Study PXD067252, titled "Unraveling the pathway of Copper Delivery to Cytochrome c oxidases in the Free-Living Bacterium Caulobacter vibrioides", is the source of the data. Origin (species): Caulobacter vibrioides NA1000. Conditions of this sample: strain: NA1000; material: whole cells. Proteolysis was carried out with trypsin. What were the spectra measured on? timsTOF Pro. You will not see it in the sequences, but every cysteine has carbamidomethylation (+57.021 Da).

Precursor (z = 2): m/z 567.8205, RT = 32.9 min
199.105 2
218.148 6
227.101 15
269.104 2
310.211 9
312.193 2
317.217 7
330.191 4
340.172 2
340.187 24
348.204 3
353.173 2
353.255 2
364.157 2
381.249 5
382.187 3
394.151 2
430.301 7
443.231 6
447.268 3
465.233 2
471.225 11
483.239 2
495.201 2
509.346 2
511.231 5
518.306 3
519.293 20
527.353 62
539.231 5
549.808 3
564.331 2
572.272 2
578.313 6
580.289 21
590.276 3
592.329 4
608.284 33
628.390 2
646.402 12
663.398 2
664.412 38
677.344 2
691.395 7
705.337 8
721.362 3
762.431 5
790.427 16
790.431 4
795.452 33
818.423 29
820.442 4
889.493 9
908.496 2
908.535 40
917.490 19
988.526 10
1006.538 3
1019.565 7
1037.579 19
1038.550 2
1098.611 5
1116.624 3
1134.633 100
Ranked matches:
1) PEIMHPLVAK 99%
Modifications: none | Elemental formula: C52H87N13O13S | Share of listed intensity explained: 86% | Bond coverage: 9 of 9 | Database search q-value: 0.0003 | Organism: Caulobacter vibrioides | Observed mass: 1133.626 Da
Peak annotations:
a2: 199.11
y2: 218.15
b2: 227.10
int. MH: 269.10
int. PLV: 310.21
a3: 312.19
y3: 317.22
b3: 340.19
int. HPL: 348.20
b6^2: 353.17
int. PLVA: 381.25
int. IMH: 382.19
y4: 430.30
a4: 443.23
int. HPLV: 447.27
b4: 471.23
int. EIMH: 511.23
y9^2: 519.29
y5: 527.35
a5: 580.29
b5-H2O: 590.28
b5: 608.28
y6: 664.41
a6: 677.34
b6: 705.34
a7: 790.43
y7: 795.45
b7: 818.42
a8: 889.49
y8: 908.54
b8: 917.49
b9: 988.53
y9-H2O: 1019.57
y9: 1037.58
parent: 1134.63